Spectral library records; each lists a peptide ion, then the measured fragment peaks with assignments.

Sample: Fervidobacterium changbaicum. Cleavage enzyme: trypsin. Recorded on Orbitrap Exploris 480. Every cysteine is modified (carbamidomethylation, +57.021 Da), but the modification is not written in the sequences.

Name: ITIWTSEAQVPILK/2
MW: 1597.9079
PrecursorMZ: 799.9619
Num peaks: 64
120.081 13
129.102 11 y1-H2O
130.065 14
130.085 8 y1-NH3
136.075 14
141.102 14
142.123 6
147.113 11 y1
157.134 30
159.091 34 imm. W
175.118 10
183.149 25 internal PI-CO
185.128 19
187.143 25 a2
197.128 27 b2-H2O
211.144 18 internal PI
215.138 39 b2
226.532 30
226.564 76
229.154 12
230.114 7
248.162 7
252.107 6
255.148 8
260.197 17 y2
272.174 39 internal IW-CO
299.173 6 internal AQV
300.169 28 internal IW
310.213 40 b3-H2O
324.229 8 internal PIL
328.224 6 b3
401.217 5 internal TIW
417.230 6
470.254 6
470.334 100 y4
484.250 5
486.309 5 a4
514.301 9 b4
515.322 35
517.240 5
569.401 14 y5
574.802 7
598.294 5
599.266 5
679.875 11
697.460 9 y6
715.393 9
723.365 6
768.497 12 y7
771.415 5
802.376 9
897.500 58
916.467 13
984.570 45 y9
1011.535 16
1085.616 55 y10
1087.590 8
1186.615 8
1271.706 32 y11
1272.686 23
1299.723 6
1358.742 16
1384.766 8
1429.766 8
Assignment confidence: 99%

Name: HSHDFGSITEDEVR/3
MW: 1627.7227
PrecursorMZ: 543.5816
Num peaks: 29
120.081 20 imm. F
132.101 16
144.104 13
175.118 16 y1
186.123 27
200.103 23
214.117 29
226.541 100
226.573 33
239.094 15 b4²⁺
274.187 14 y2
313.186 23
314.172 11
318.220 11
323.240 11
331.196 14
341.141 19 b6²⁺
342.176 41
375.650 23 b7-H2O²⁺
384.657 18 b7²⁺
403.226 15 y3
413.211 23
424.227 14
477.183 20 b4
518.257 25 y4
748.350 93 y6
750.296 24 b7-H2O
757.831 13
768.315 18 b7
Assignment confidence: 99%

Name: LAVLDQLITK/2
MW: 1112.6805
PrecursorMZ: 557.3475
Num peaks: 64
120.080 13
129.102 24 y1-H2O
130.086 4 y1-NH3
133.061 3
136.076 8
143.118 13 internal AV-CO
146.060 3
147.113 11 y1
153.159 2
157.133 64 a2
159.092 8
169.061 5
171.113 7 internal AV
173.128 3
174.055 6
175.086 3
175.119 7
185.128 100 b2
185.163 24 internal VL-CO
186.128 9
191.081 3
201.124 5 internal LD-CO
207.113 3
213.160 9 internal VL
215.139 4 internal IT
226.552 41
227.175 4 internal LI
229.119 3 internal LD
230.148 3 y2-H2O
239.176 9
244.093 11 internal DQ
245.114 12
248.160 22 y2
262.118 4
284.198 22 b3
318.178 4
333.193 4
345.221 12
348.195 3
357.176 35 internal LDQ
361.245 16 y3
442.269 6
456.244 8 internal VLDQ
460.245 4
465.245 6
470.260 25 internal LDQL
474.327 8 y4
539.302 4
569.328 9
583.345 5
584.365 3
585.366 4 y5-NH3
602.385 14 y5
640.367 3 b6
665.361 3
666.374 3
682.417 4
717.412 54 y6
830.495 63 y7
851.438 5
869.523 4
874.654 3
929.565 38 y8
1000.603 20 y9
Assignment confidence: 99%

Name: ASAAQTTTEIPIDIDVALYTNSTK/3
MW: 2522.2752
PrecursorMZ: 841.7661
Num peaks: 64
129.102 11 y1-H2O
136.076 10 imm. Y
147.114 7 y1
183.150 39 internal IP-CO
201.124 14 internal ID-CO
211.145 27 internal IP
212.103 20 b3-H2O
226.533 35
226.565 85
229.118 13 internal ID
230.114 16 b3
248.161 9 y2
271.140 7 internal AAQ
286.141 11 internal DVA
301.150 13 b4
326.171 100 internal PID
335.193 16 y3
344.145 13 internal DID
411.261 6
429.208 8 b5
439.252 7 internal IPID
449.237 29 y4
512.244 7 b6-H2O
514.250 12
530.257 10 b6
533.259 7 y5-NH3
536.269 8
550.285 42 y5
554.282 71 internal PIDID
613.300 14 b7-H2O
614.294 6
653.343 7
674.344 8
696.328 7 y6-NH3
713.348 76 y6
724.391 7
775.407 11 y14²⁺
809.402 7 y7-NH3
817.386 8
825.379 16
826.430 67 y7
828.418 8
843.391 28 b9-H2O
844.383 18
861.395 29 b9
880.448 7 y8-NH3
885.441 7
897.471 94 y8
938.468 14
956.471 32 b10-H2O
958.454 9
974.478 57 b10
975.495 26
996.539 29 y9
1054.507 7 b11-NH3
1111.564 51 y10
1112.859 7
1224.644 15 y11
1339.679 33 y12
1452.735 9
1532.791 6 y14-NH3
1549.812 14 y14
1550.808 18 y14+i
2267.495 6
Assignment confidence: 99%